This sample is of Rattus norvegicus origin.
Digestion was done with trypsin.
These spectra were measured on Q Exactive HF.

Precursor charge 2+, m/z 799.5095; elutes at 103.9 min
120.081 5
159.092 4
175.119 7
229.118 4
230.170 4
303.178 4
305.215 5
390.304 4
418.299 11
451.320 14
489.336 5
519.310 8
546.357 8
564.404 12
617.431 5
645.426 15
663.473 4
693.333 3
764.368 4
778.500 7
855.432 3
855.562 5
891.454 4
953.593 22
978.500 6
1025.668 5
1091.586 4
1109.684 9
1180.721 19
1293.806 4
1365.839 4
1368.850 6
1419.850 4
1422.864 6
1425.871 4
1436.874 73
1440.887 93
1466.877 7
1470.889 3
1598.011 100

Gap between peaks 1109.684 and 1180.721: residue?
The peaks are 71.037 apart, matching alanine (A) with residue mass 71.037.

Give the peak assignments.
175.119,y1 +R
953.593,y8
1109.684,y10 +GV
1180.721,y11 +A
418.299,b1 +(+304.21)-L
489.336,b2 +A
546.357,b3 +G
645.426,b4 +V
855.562,b6 +PL
1025.668,b8 +IG
390.304,a1
617.431,a4
1598.011,p
159.092,imm W
305.215,cleaved tag

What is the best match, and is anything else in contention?
* (+304.21)-LAGVPLIGWVLR: 0.99

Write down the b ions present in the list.
b1, b2, b3, b4, b6 and b8.

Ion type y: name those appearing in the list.
y1, y8, y10 and y11.